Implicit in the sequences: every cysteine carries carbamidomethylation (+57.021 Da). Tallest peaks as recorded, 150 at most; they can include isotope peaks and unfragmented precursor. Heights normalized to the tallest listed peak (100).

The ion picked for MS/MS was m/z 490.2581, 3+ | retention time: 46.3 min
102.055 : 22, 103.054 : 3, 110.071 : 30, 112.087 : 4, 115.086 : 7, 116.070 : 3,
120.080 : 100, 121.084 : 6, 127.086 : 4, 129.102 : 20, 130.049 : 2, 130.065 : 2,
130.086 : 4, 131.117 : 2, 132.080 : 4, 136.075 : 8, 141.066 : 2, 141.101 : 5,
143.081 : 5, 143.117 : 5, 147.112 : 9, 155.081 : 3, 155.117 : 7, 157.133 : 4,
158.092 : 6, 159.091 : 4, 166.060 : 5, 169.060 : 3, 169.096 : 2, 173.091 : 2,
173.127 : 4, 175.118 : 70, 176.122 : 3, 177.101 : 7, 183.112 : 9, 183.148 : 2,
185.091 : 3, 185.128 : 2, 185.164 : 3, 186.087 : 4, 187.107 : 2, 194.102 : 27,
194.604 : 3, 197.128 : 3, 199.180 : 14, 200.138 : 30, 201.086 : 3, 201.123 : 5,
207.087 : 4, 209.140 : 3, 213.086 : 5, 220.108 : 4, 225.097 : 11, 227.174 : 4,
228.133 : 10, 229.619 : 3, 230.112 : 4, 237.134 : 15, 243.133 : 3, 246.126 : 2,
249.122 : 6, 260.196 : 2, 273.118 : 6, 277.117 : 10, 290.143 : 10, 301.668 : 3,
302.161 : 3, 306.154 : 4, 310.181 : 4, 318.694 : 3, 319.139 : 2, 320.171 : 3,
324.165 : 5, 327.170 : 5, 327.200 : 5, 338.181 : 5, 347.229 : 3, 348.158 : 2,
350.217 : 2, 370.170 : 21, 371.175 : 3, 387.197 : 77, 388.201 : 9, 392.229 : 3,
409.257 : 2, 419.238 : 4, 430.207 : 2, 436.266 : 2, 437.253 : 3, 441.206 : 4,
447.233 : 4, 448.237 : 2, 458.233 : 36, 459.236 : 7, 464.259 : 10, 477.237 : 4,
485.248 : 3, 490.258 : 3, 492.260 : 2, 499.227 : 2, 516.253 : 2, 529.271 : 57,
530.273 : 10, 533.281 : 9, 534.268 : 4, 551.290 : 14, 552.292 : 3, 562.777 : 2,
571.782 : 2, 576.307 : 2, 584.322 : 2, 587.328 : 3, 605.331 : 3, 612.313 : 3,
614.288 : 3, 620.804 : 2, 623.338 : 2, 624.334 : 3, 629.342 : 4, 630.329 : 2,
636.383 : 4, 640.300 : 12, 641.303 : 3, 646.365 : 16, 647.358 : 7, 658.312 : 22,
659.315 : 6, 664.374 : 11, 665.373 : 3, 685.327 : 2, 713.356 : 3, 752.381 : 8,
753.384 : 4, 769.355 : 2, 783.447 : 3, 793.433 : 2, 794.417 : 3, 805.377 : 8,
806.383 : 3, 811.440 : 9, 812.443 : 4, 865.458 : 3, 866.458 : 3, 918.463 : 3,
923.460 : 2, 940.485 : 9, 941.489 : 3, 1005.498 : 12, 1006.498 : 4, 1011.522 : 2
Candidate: NLVHSLFEAAPDR [99%]
Formula: C65H101N19O20; Mass error: +3.7 ppm; Share of listed intensity explained: 77%; Backbone bonds with an ion: 11 of 12; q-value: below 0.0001; Organism: Phaeodactylum tricornutum; Stretches of unproven order: N1-L2
Fragment assignments:
m/z 102.055: E immonium
m/z 110.071: H immonium
m/z 112.087: R-17 immonium
m/z 115.086: int(AA-28)
m/z 120.080: F immonium
m/z 121.084: F immonium 13C
m/z 141.101: int(AP-28)
m/z 143.081: int(AA)
m/z 158.092: y_1-17
m/z 169.096: int(AP)
m/z 173.091: int(EA-28)
m/z 173.127: int(SL-28)
m/z 175.118: y_1
m/z 176.122: y_1 13C
m/z 183.112: int(SL-18)
m/z 185.091: int(PD-28)
m/z 194.102: y_3^2
m/z 194.604: y_3^2 13C
m/z 200.138: a_2
m/z 201.086: int(EA)
m/z 201.123: int(SL)
m/z 207.087: int(HS-18)
m/z 209.140: int(VH-28)
m/z 213.086: int(PD)
m/z 225.097: int(HS)
m/z 228.133: b_2
m/z 229.619: y_4^2
m/z 237.134: int(VH)
m/z 249.122: int(FE-28)
m/z 273.118: y_2-17
m/z 277.117: int(FE)
m/z 290.143: y_2
m/z 306.154: int(VHS-18)
m/z 320.171: int(HSL-18)
m/z 324.165: int(VHS)
m/z 327.200: b_3
m/z 338.181: int(HSL)
m/z 350.217: int(LVH)
m/z 370.170: y_3-17
m/z 371.175: y_3-17 13C
m/z 387.197: y_3
m/z 388.201: y_3 13C
m/z 436.266: a_4
m/z 441.206: y_4-17
m/z 447.233: b_4-17
m/z 448.237: b_4-17 13C
m/z 458.233: y_4
m/z 459.236: y_4 13C
m/z 464.259: b_4
m/z 485.248: int(HSLF)
m/z 529.271: y_5
m/z 530.273: y_5 13C
m/z 533.281: b_5-18
m/z 534.268: b_5-17
m/z 551.290: b_5
m/z 552.292: b_5 13C
m/z 562.777: y_10-18^2
m/z 571.782: y_10^2
m/z 612.313: y_11-18^2
m/z 636.383: a_6
m/z 640.300: y_6-18
m/z 641.303: y_6-18 13C
m/z 646.365: b_6-18
m/z 658.312: y_6
m/z 659.315: y_6 13C
m/z 664.374: b_6
m/z 665.373: b_6 13C
m/z 783.447: a_7
m/z 793.433: b_7-18
m/z 794.417: b_7-17
m/z 805.377: y_7
m/z 806.383: y_7 13C
m/z 811.440: b_7
m/z 812.443: b_7 13C
m/z 918.463: y_8
m/z 923.460: b_8-17
m/z 940.485: b_8
m/z 941.489: b_8 13C
m/z 1005.498: y_9
m/z 1006.498: y_9 13C
m/z 1011.522: b_9

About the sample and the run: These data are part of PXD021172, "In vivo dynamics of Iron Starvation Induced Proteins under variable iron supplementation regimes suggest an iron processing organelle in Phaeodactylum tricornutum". The sample derives from Phaeodactylum tricornutum. Conditions of this sample: material: cells. Cleaved with trypsin. The peptides were measured on Q Exactive Plus.